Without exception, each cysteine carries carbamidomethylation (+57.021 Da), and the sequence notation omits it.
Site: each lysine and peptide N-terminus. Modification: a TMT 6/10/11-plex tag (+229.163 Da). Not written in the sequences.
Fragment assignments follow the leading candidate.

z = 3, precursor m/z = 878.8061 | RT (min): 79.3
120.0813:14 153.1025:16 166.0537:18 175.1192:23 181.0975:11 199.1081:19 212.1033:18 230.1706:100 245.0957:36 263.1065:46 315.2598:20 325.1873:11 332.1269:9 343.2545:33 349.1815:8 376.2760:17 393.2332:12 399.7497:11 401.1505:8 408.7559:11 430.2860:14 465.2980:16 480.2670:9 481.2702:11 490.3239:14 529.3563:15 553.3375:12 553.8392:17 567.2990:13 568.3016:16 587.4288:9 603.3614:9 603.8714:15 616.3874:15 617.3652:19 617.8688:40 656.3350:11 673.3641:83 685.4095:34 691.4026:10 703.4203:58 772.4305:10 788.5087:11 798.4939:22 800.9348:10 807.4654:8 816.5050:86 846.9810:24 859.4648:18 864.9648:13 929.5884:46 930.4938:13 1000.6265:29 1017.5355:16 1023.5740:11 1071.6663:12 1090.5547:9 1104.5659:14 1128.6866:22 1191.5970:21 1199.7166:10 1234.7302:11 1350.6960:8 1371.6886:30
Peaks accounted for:
230.17 intact tag
816.51 b(6)
673.36 y(6)
703.42 b(5)
929.59 b(7)
245.10 PM(+15.99) internal
685.41 b(5)-H2O
343.25 b(1)
1371.69 y(14)-CH4SO
1000.63 b(8)
175.12 y(1)
1128.69 b(10)
798.49 b(6)-H2O
1191.60 y(12)
315.26 a(1)
859.46 y(8)
212.10 PN internal
1017.54 y(10)
616.39 b(4)
529.36 b(3)
430.29 b(2)
1104.57 y(11)
930.49 y(9)
1071.67 b(9)
788.51 a(6)
325.19 PNL internal
656.34 y(6)-NH3
772.43 y(7)
1199.72 b(11)
332.13 PM(+15.99)S internal
349.18 y(3)
Proposed sequence: LSVSSLLAAGAPM(+15.99)SSSASVPNLSSR - 99%
Molecular formula: C108[13C]4H193N30[15N]O39S | Precursor mass error: +2.6 ppm | Protein's organism: Mus musculus | Measured neutral mass: 2633.396 Da

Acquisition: The sample derives from Mus musculus. Recorded for this sample: material: skeletal muscle. Proteins were subjected to digestion with trypsin. For these measurements the instrument was Q Exactive HF.